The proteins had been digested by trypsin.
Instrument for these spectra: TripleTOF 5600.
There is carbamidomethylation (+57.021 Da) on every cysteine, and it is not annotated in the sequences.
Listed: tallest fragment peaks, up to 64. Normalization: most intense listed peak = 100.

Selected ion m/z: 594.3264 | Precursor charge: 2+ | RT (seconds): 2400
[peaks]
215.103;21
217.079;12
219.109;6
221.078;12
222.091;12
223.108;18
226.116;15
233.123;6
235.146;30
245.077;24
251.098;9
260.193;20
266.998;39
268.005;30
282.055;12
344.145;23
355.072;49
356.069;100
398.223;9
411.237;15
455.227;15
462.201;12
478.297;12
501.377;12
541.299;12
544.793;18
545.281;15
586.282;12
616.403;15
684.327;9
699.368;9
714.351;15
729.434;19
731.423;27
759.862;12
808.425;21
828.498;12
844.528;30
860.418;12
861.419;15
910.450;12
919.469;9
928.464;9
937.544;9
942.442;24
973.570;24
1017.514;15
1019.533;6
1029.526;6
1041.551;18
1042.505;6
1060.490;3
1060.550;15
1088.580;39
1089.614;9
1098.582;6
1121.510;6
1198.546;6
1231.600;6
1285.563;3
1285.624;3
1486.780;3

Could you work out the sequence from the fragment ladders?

Precursor at m/z 594.3264 and 2+, hence neutral mass 1186.638 Da.

y-ion series, C-terminus onward, starting at 19.018 (water plus a proton):
y2 260.193: +241.175 = a gap consistent with K + L/I
y4 501.377: +241.184 = a gap consistent with K + L/I
y5 616.403: +115.026 = D
y6 731.423: +115.020 = D
y? 1088.580: +357.157 = an unassigned stretch
From the final y ion to the full peptide (MH+): 99.07 = V

b series, read from the N-terminus, starting from a proton (1.007):
b2 215.103: +214.096 = a gap consistent with D + V
b3 344.145: +129.042 = E
b? 928.464: +584.319 = an unassigned stretch
b? 1041.551: +113.087 = L/I
Delta (MH+ - H2O - last b): 128.08 = K

Given the precursor mass, the b ion at 215.103 and the y ion at 1088.580 break bonds that are 115.03 apart: D
Given the precursor mass, the b ion at 344.145 and the y ion at 731.423 break bonds that are 113.08 apart: L/I

What the steps support is VDELDD{241.184}LK; they leave the rest open. Leu and Ile weigh the same, so both are written L.

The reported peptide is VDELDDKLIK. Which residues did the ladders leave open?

The gap of 241.184 is KL, calculated 241.179.
The whole peptide comes to 1186.645 Da, against 1186.638 measured.

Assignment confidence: confident
Assignments: 260.193 = y2, 501.377 = y4, 616.403 = y5, 731.423 = y6, 844.528 = y7, 973.570 = y8, 1088.580 = y9, 544.793 = y9^2, 215.103 = b2, 344.145 = b3, 928.464 = b8, 1041.551 = b9, 910.450 = b8-18